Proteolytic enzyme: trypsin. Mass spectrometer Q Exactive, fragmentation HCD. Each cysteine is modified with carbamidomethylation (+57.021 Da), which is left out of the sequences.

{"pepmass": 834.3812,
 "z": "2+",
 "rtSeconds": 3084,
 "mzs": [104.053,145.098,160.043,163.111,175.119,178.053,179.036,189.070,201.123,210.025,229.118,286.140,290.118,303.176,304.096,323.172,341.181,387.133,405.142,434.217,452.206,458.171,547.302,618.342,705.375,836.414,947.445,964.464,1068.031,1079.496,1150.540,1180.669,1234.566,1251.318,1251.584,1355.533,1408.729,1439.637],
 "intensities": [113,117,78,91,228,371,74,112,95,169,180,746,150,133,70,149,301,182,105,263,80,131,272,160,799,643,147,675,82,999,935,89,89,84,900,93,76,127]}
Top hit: LDGMTADQMSALMQR
Chance of being right: 0.99
PTMs: none
Chemical formula: C66H114N20O24S3
Backbone bonds with an ion: 13 of 14
Residues whose order the peaks leave open: L1-D2
Interpreted peaks: 175.12 -> y1, 303.18 -> y2, 434.22 -> y3, 547.30 -> y4, 618.34 -> y5, 705.38 -> y6, 836.41 -> y7, 964.46 -> y8, 1079.50 -> y9, 1150.54 -> y10, 1251.58 -> y11, 1439.64 -> y13, 229.12 -> b2, 286.14 -> b3, 1234.57 -> b12, 947.45 -> y8-NH3, 201.12 -> a2, 189.07 -> internal-GM, 290.12 -> internal-GMT, 304.10 -> internal-DGM, 405.14 -> internal-DGMT, 104.05 -> Imm-M